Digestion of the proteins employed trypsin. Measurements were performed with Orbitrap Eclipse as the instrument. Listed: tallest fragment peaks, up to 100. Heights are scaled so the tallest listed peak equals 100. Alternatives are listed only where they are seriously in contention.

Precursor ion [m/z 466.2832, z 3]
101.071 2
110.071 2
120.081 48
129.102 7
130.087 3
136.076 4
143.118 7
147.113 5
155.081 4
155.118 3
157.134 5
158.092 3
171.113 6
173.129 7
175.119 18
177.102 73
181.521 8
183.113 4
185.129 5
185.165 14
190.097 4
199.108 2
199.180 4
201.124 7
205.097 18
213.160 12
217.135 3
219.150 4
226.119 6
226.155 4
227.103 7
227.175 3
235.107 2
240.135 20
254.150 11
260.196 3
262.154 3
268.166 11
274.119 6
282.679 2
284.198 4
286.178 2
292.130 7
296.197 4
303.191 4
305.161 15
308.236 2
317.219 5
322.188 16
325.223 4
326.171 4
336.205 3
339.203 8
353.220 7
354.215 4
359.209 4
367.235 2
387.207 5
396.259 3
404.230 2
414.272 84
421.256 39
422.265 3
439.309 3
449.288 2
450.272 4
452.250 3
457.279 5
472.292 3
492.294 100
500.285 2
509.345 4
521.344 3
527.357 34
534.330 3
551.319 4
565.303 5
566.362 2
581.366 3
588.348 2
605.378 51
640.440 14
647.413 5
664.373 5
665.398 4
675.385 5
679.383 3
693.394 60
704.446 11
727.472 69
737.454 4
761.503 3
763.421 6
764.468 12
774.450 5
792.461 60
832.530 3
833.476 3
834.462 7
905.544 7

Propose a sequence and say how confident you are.
#1 KPQLPEVLAVFR (0.99)

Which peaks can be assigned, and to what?
175.119	y1
322.188	y2
421.256	y3
492.294	y4
605.378	y5
303.191	y5^2+
704.446	y6
226.155	b2
354.215	b3
282.679	b5^2+
693.394	b6
792.461	b7
905.544	b8
158.092	y1-17
305.161	y2-17
404.230	y3-17
588.348	y5-17
336.205	b3-18
449.288	b4-18
450.272	b4-17
675.385	b6-18
774.450	b7-18
665.398	a6
764.468	a7
143.118	int AV-28
157.134	int LA-28
171.113	int AV
185.129	int LA
185.165	int VL-28
199.108	int PE-28
213.160	int VL
226.119	int PQ
227.103	int PE
284.198	int VLA
326.171	int PEV
339.203	int PQL
101.071	Q immonium
120.081	F immonium

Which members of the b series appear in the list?
b2, b3, b5, b6, b7 and b8.

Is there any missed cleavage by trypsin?
None.

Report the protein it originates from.
Uncharacterized protein (TGME49_235420, S8GE84), residues 2568 to 2579.